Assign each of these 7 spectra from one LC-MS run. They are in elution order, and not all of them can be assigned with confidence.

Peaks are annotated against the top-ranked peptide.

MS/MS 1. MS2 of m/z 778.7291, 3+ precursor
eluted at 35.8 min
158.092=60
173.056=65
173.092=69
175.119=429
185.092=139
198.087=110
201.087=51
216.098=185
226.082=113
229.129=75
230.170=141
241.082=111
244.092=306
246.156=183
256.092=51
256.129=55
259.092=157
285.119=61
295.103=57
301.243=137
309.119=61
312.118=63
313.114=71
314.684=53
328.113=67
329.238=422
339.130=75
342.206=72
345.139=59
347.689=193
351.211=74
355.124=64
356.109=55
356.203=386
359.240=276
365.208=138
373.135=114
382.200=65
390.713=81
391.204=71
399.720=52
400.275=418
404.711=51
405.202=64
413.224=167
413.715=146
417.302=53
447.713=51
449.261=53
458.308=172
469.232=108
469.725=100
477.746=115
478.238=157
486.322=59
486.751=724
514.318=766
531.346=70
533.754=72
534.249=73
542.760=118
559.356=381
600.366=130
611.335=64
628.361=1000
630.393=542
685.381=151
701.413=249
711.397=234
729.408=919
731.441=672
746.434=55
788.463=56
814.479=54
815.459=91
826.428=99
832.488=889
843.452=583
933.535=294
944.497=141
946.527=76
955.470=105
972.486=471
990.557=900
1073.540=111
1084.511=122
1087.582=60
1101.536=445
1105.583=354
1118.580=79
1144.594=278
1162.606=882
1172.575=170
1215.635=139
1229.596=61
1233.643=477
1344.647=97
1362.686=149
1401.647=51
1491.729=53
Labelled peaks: y1 +R 175.119; y2 +A 246.156; y3 +L 359.240; y4 +V 458.308; y5 +T 559.356; y6 +A 630.393; y7 +T 731.441; y8 +T 832.488; y9 +T 933.535; y10 +G 990.557; y11 +D 1105.583; y12 +G 1162.606; y13 +A 1233.643; y14 +E 1362.686; y15 +E 1491.729; b1 +[TMT6plex]-V 329.238; b2 +A 400.275; b3 +N 514.318; b4 +N 628.361; b5 +T 729.408; b6 +N 843.452; b7 +E 972.486; b8 +E 1101.536; b9 +A 1172.575; b10 +G 1229.596; b12 +DG 1401.647; y1-NH3 158.092; y2-NH3 229.129; y8-H2O 814.479; y8-NH3 815.459; y11-H2O 1087.582; y12-H2O 1144.594; y13-H2O 1215.635; b4-NH3 611.335; b5-H2O 711.397; b6-NH3 826.428; b7-NH3 955.470; b8-NH3 1084.511; a1 301.243; a3 486.322; a4 600.366; a5 701.413; a7 944.497; a8 1073.540; int. GD 173.056; int. TA 173.092; int. NT-H2O 198.087; int. EA 201.087; int. NT 216.098; int. NE-H2O 226.082; int. EE-H2O 241.082; int. NE 244.092; int. EE 259.092; int. TNE 345.139; int. NEE-H2O 355.124; int. NEE 373.135; intact tag 230.170
Sequence: [TMT6plex]-VANNTNEEAGDGTTTATVLAR (0.99)
Organism: Mus musculus; Neutral mass: 2333.165 Da; Order not fixed by the main ion series: none

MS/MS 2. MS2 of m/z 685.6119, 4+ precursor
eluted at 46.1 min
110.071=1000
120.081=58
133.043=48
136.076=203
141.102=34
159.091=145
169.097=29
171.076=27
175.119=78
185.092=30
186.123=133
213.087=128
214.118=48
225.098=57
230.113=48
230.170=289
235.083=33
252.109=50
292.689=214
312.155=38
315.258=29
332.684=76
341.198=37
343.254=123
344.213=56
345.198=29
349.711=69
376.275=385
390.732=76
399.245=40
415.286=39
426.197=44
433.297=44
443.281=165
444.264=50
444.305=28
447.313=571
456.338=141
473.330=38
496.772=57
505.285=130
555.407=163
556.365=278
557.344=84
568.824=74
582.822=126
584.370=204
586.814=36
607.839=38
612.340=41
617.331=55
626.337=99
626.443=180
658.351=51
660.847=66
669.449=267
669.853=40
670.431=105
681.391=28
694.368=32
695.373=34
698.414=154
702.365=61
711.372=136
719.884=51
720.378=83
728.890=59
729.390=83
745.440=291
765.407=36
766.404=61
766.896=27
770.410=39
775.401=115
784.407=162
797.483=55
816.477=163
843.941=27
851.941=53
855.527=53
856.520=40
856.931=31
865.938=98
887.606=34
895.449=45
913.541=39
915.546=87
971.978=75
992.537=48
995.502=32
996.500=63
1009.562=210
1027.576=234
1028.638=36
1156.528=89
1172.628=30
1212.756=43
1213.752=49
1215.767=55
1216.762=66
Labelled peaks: y1 +K[TMT6plex] 376.275; y2 +A 447.313; y3 +H 584.370; y3²⁺ 292.689; y4 +N 698.414; y4²⁺ 349.711; y5 +V 797.483; y5²⁺ 399.245; y7 +PD 1009.562; y7²⁺ 505.285; y8 +Y 1172.628; y8²⁺ 586.814; y13²⁺ 856.931; b1 +[TMT6plex]-N 344.213; b2 +V 443.281; b3 +I 556.365; b4 +I 669.449; b5 +W 855.527; b7 +GN[Deamidated] 1027.576; b8²⁺ +H 582.822; b9²⁺ +S 626.337; b10²⁺ +S 669.853; b11²⁺ +T 720.378; b12²⁺ +Q 784.407; b13²⁺ +Y 865.938; b15²⁺ +PD 971.978; y4-NH3 681.391; y4-NH3²⁺ 341.198; y5-NH3²⁺ 390.732; y7-NH3 992.537; y7-NH3²⁺ 496.772; b9-H2O²⁺ 617.331; b10-H2O²⁺ 660.847; b11-H2O²⁺ 711.372; b12-H2O²⁺ 775.401; a2 415.286; int. PD-CO 185.092; int. VN-CO 186.123; int. PD 213.087; int. VN 214.118; int. HS 225.098; int. TQ 230.113; int. NH 252.109; int. PDV 312.155; int. PDVN 426.197; imm. H 110.071; imm. Y 136.076; imm. W 159.091; intact tag 230.170
Sequence: [TMT6plex]-NVIIWGN[Deamidated]HSSTQYPDVNHAK[TMT6plex] (0.90)
Organism: Mus musculus; Neutral mass: 2738.418 Da; Order not fixed by the main ion series: G6-N7, P14-D15

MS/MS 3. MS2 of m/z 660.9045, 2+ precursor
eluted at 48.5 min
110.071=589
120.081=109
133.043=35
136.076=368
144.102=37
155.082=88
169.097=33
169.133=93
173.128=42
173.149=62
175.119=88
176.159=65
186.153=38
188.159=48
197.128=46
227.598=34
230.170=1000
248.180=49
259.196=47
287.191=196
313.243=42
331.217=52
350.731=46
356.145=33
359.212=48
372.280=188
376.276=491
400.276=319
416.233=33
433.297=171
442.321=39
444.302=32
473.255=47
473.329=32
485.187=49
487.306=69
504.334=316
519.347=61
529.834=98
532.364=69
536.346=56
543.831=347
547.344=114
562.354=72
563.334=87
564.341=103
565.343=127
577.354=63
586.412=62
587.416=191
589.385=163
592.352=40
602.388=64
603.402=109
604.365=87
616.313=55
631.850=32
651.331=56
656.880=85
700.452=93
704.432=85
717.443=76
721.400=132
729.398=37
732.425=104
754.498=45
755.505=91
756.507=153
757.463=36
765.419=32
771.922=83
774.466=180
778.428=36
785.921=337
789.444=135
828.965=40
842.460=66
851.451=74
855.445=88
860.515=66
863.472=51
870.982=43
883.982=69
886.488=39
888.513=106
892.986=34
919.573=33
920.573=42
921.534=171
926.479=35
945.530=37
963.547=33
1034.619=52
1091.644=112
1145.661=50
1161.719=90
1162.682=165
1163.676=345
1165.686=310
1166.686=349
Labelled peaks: y1 +K[TMT6plex] 376.276; y2 +G 433.297; y3 +V 532.364; y4 +G 589.385; y6 +GA 717.443; y7 +G 774.466; y8 +F 921.534; y9 +L 1034.619; b1 +[TMT6plex]-G 287.191; b2 +L 400.276; b3 +F 547.344; b4 +G 604.365; b6 +GA 732.425; b7 +G 789.444; b8 +V 888.513; b9 +G 945.530; a1 259.196; a2 372.280; a3 519.347; a6 704.432; a8 860.515; imm. F 120.081; intact tag 230.170
Sequence: [TMT6plex]-GLFGGAGVGK[TMT6plex] (0.99)
Organism: Mus musculus; Neutral mass: 1319.794 Da; Order not fixed by the main ion series: G5-A6

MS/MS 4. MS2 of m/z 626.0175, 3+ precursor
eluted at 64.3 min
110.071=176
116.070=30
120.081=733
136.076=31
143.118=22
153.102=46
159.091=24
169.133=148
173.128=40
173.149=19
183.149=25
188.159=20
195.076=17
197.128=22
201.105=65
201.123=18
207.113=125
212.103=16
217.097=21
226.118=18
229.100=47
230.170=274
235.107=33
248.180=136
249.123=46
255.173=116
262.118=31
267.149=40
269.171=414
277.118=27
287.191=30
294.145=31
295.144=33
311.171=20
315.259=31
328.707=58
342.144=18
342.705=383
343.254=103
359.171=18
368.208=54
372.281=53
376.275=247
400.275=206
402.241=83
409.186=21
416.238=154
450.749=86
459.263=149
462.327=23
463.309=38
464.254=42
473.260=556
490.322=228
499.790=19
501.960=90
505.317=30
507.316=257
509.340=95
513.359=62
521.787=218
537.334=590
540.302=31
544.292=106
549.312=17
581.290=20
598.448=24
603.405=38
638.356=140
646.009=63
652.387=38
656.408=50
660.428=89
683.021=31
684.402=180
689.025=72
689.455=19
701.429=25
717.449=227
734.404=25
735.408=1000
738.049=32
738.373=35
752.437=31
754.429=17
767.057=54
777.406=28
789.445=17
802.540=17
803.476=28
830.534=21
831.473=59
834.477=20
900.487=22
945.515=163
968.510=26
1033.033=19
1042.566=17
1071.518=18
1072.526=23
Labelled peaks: y1 +K[TMT6plex] 376.275; y2 +M 507.316; y3 +M 638.356; y4 +P 735.408; y4²⁺ 368.208; y5 +V 834.477; b1 +[TMT6plex]-G 287.191; b2 +L 400.275; b3 +H 537.334; b3²⁺ 269.171; b4 +F 684.402; b4²⁺ 342.705; b5 +F 831.473; b5²⁺ 416.238; b6 +N 945.515; b6²⁺ 473.260; b7 +P 1042.566; b7²⁺ 521.787; y3-NH3²⁺ 311.171; b6-H2O²⁺ 464.254; a2 372.281; a3 509.340; a4 656.408; a5 803.476; int. PV-CO 169.133; int. PV 197.128; int. PM-CO 201.105; int. NP 212.103; int. PM 229.100; int. FN 262.118; int. FF-CO 267.149; int. FF 295.144; int. FNP 359.171; int. FFN 409.186; imm. H 110.071; imm. F 120.081; intact tag 230.170
Sequence: [TMT6plex]-GLHFFNPVPMMK[TMT6plex] (0.99)
Organism: Mus musculus; Neutral mass: 1875.031 Da; Order not fixed by the main ion series: none

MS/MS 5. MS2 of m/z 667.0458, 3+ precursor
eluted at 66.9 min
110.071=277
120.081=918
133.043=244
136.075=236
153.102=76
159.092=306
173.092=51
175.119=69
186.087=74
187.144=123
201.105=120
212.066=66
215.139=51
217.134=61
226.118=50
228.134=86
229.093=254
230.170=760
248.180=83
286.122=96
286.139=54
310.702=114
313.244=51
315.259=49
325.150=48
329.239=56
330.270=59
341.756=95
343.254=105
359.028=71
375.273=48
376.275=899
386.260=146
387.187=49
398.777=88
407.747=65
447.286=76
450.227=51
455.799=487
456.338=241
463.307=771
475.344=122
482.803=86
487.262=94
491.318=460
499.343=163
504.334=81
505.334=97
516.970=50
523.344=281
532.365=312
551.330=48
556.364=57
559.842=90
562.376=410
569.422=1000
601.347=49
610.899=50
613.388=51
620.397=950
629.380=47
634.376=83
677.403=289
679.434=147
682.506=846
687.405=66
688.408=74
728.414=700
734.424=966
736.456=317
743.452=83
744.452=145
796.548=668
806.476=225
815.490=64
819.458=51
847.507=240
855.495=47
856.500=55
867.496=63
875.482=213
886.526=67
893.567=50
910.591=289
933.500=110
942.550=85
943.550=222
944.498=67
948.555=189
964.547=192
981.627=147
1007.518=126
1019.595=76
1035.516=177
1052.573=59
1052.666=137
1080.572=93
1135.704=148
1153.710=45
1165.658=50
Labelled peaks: y1 +K[TMT6plex] 376.275; y2 +F 523.344; y3 +P 620.397; y3²⁺ 310.702; y4 +W 806.476; b2 +FK[TMT6plex] 505.334; b3 +E 634.376; b5 +AN 819.458; b6 +N 933.500; b7 +F 1080.572; b4-H2O 687.405; a7 1052.573; imm. F 120.081; imm. W 159.092; intact tag 230.170
Sequence: FK[TMT6plex]EANNFLWPFK[TMT6plex] (0.99)
Organism: Mus musculus; Neutral mass: 1998.116 Da; Order not fixed by the main ion series: F1-K2, A4-N5

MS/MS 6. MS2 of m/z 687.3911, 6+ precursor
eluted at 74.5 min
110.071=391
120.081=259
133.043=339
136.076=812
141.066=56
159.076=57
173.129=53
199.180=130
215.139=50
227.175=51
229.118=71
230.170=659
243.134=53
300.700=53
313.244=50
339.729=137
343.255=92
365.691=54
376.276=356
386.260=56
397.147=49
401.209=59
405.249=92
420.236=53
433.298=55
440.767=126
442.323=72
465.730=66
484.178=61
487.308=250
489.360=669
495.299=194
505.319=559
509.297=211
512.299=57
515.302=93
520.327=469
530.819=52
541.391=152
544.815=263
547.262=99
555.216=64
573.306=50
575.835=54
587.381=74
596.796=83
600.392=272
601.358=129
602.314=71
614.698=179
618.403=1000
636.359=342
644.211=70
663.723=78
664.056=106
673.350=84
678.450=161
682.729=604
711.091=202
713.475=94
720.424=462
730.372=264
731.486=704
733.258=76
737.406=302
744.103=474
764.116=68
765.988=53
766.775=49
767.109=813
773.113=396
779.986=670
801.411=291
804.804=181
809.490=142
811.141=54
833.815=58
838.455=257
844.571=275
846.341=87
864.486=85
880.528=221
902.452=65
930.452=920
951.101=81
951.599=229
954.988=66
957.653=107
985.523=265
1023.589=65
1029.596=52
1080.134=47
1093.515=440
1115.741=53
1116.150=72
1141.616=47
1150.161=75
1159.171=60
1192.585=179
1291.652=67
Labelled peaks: y2 +K[TMT6plex]L 489.360; y3 +E 618.403; y4 +I 731.486; y5 +L 844.571; y6 +L 957.653; b1 +[TMT6plex]-I 343.255; b2 +V 442.323; b3 +V 541.391; b4 +H 678.450; b4²⁺ 339.729; b5 +M 809.490; b5²⁺ 405.249; b6 +A 880.528; b6²⁺ 440.767; b7²⁺ +H 509.297; b8²⁺ +A 544.815; b9²⁺ +L 601.358; b10²⁺ +K[TMT6plex] 779.986; b10³⁺ 520.327; b13³⁺ +PGE 614.698; b14³⁺ +F 663.723; b15²⁺ +G 1023.589; b15³⁺ 682.729; b16²⁺ +L 1080.134; b16³⁺ 720.424; b17³⁺ +A 744.103; b18²⁺ +S 1159.171; b18³⁺ 773.113; y3-H2O 600.392; y3-H2O²⁺ 300.700; y4-H2O 713.475; b18-H2O²⁺ 1150.161; int. AS-H2O 141.066; int. AS 159.076; int. LL-CO 199.180; int. IE-CO 215.139; int. LL 227.175; int. IE 243.134; int. EK[TMT6plex] 487.308; imm. H 110.071; imm. F 120.081; imm. C(cam) 133.043; intact tag 230.170; b14³⁺ iso1 664.056
Sequence: [TMT6plex]-IVVHMAHALK[TMT6plex]PGEFGLASIC[Carbamidomethyl]N[Deamidated]GGGGASALLIEK[TMT6plex]L (0.90)
Organism: Mus musculus; Neutral mass: 4118.303 Da; Order not fixed by the main ion series: P11-E13, I19-A28, K33-L34

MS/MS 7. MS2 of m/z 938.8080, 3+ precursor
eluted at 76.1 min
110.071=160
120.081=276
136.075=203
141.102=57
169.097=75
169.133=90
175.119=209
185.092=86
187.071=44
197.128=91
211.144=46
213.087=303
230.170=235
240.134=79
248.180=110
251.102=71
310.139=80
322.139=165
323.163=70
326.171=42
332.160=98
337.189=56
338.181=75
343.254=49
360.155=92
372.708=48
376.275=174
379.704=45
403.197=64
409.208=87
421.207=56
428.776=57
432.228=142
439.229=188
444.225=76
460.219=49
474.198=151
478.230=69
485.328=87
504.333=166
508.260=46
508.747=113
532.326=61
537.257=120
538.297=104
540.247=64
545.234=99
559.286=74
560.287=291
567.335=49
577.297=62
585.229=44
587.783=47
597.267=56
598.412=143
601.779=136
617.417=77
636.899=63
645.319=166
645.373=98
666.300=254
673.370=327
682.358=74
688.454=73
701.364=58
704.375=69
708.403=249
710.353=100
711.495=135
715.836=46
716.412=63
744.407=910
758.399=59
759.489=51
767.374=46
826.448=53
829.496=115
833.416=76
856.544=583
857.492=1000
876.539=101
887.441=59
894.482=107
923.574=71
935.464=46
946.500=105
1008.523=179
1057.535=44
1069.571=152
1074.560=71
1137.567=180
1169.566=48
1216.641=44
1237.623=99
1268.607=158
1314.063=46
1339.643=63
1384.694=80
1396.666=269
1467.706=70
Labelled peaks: y1 +R 175.119; y2 +Y 338.181; y3 +T 439.229; y4 +V 538.297; y6 +GL 708.403; y7 +W 894.482; y8 +N 1008.523; y9 +E 1137.567; b2 +[TMT6plex]-SD 432.228; b3 +Q 560.287; b4 +I 673.370; b5 +A 744.407; b6 +L 857.492; b8 +PD 1069.571; b9 +F 1216.641; b11-NH3 1384.694; a4 645.373; a5 716.412; a6 829.496; int. LPD 326.171; int. PDF 360.155; int. PDFN 474.198; int. PDFNA 545.234; imm. F 120.081; imm. Y 136.075; intact tag 230.170
Sequence: [TMT6plex]-SDQIALPDFNAGAM[Oxidation]ENWGLVTYR picked at isotope +1 (0.80) or [TMT6plex]-SDQIALP[Oxidation]DFNAGAMENWGLVTYR picked at isotope +1 (0.05)
Organism: Mus musculus; Neutral mass: 2813.402 Da (M+1 peak)

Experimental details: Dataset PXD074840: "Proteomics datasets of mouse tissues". The origin of the sample is Mus musculus. Recorded for this sample: strain: C57BL/6N; sex: male and female mixed in TMT set. Digestion protease: trypsin. The spectra come from Orbitrap Exploris 240, and fragmentation was by HCD.